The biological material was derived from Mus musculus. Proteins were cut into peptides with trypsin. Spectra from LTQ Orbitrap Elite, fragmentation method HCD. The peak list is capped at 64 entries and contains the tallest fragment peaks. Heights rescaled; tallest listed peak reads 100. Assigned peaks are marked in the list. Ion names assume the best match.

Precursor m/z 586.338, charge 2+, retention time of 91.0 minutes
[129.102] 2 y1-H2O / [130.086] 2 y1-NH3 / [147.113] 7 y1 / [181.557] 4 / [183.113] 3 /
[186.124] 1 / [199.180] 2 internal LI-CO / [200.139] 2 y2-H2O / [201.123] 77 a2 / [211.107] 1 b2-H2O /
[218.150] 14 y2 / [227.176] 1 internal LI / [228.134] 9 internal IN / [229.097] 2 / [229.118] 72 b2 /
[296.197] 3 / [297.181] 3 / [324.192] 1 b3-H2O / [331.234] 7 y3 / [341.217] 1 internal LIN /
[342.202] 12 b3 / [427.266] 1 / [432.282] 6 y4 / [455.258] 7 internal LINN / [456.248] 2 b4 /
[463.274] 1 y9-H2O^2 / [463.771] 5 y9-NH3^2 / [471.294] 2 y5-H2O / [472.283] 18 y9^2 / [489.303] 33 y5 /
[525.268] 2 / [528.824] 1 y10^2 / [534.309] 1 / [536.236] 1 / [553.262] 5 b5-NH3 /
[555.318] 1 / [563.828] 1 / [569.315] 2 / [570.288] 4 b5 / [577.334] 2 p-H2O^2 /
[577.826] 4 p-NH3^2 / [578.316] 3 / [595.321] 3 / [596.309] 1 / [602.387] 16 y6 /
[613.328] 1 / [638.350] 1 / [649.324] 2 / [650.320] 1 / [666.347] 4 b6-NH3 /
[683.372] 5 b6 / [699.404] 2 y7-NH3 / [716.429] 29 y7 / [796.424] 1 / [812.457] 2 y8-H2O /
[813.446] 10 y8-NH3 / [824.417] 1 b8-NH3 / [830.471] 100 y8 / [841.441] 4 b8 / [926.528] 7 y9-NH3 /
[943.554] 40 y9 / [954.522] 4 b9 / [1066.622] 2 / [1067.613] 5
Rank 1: DLINNLGTIAK (0.99)
Modified residues: none; Molecular formula: C51H90N14O17; Calculated mass: 1170.6608 Da; Matched intensity: 92%; Backbone bonds with an ion: 10 of 10; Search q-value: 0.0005; Precursor neutral mass: 1170.661 Da; Peptide ends: one end was not made by the enzyme; Residues the ladder does not order: none